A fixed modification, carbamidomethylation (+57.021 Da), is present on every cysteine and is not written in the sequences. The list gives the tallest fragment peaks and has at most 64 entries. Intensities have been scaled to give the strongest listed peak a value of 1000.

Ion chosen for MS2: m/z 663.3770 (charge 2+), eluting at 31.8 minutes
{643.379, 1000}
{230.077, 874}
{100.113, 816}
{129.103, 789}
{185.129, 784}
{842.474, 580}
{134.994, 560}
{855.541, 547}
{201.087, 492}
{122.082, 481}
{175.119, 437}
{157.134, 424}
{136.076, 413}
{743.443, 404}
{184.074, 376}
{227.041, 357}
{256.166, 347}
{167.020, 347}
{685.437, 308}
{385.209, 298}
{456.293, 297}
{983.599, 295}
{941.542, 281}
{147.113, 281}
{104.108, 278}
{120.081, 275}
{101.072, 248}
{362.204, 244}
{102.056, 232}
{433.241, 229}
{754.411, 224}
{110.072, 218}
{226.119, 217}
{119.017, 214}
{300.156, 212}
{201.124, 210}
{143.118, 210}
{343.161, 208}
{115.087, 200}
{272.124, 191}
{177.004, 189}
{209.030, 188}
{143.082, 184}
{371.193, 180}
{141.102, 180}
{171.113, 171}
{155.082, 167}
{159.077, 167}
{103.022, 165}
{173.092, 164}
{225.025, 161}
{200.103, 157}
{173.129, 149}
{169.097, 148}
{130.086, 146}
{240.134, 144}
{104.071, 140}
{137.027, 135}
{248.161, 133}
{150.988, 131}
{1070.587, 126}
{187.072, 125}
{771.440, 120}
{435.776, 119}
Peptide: LAAEVAQPLAGASK (confident, 99%)
Modified residues: none
Formula: C58H100N16O19
Calculated monoisotopic mass: 1324.7351 Da
Error: +3.3 ppm
Intensity explained: 37%
Backbone bonds with an ion: 9 of 13
Residues whose order the peaks leave open: L1-A2, P8-L9, G11-S13
Fragment ions:
{643.379, 1000} = y(7)
{230.077, 874} = unknown
{100.113, 816} = unknown
{129.103, 789} = y(1)-H2O
{185.129, 784} = b(2)
{842.474, 580} = y(9)
{134.994, 560} = unknown
{855.541, 547} = unknown
{201.087, 492} = unknown
{122.082, 481} = unknown
{175.119, 437} = unknown
{157.134, 424} = a(2)
{136.076, 413} = unknown
{743.443, 404} = unknown
{184.074, 376} = unknown
{227.041, 357} = unknown
{256.166, 347} = b(3)
{167.020, 347} = unknown
{685.437, 308} = unknown
{385.209, 298} = b(4)
{456.293, 297} = unknown
{983.599, 295} = unknown
{941.542, 281} = y(10)
{147.113, 281} = y(1)
{104.108, 278} = unknown
{120.081, 275} = unknown
{101.072, 248} = imm. Q
{362.204, 244} = y(4)
{102.056, 232} = imm. E
{433.241, 229} = y(5)
{754.411, 224} = y(8)-NH3
{110.072, 218} = unknown
{226.119, 217} = unknown
{119.017, 214} = unknown
{300.156, 212} = internal-AEV
{201.124, 210} = unknown
{143.118, 210} = unknown
{343.161, 208} = unknown
{115.087, 200} = unknown
{272.124, 191} = internal-AAE
{177.004, 189} = unknown
{209.030, 188} = unknown
{143.082, 184} = unknown
{371.193, 180} = internal-AAEV
{141.102, 180} = unknown
{171.113, 171} = unknown
{155.082, 167} = unknown
{159.077, 167} = unknown
{103.022, 165} = unknown
{173.092, 164} = unknown
{225.025, 161} = unknown
{200.103, 157} = internal-AGA
{173.129, 149} = unknown
{169.097, 148} = unknown
{130.086, 146} = y(1)-NH3
{240.134, 144} = unknown
{104.071, 140} = unknown
{137.027, 135} = unknown
{248.161, 133} = unknown
{150.988, 131} = unknown
{1070.587, 126} = y(11)
{187.072, 125} = unknown
{771.440, 120} = y(8)
{435.776, 119} = unknown

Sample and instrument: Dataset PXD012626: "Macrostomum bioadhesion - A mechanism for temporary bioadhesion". Species sampled: Macrostomum lignano. Sample details: strain: DV1. Digested with trypsin. Instrument: Q Exactive; fragmentation: HCD.